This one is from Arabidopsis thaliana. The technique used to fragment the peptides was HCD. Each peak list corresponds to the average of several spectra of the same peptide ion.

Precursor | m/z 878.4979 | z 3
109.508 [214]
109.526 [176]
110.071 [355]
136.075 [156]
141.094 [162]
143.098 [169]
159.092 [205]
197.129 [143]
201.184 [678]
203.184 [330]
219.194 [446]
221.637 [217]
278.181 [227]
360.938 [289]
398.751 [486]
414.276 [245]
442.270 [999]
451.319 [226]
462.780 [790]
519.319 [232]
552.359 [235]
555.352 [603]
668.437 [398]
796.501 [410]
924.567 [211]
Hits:
1. (+304.21)-HILQQLETMNIVELDTK(+304.21) (99%)
Formula: C102[13C]14H197N29[15N]2O35S
Protein's organism: Arabidopsis thaliana
Marked peaks: H immonium (110.071), b1(2+) (221.637), b2(2+) (278.181), b4(2+) (398.751), a1 (414.276), b1 (442.270), y1 (451.319), b5(2+) (462.780), b6(2+) (519.319), y2 (552.359), b2 (555.352), b3 (668.437), b4 (796.501), b5 (924.567)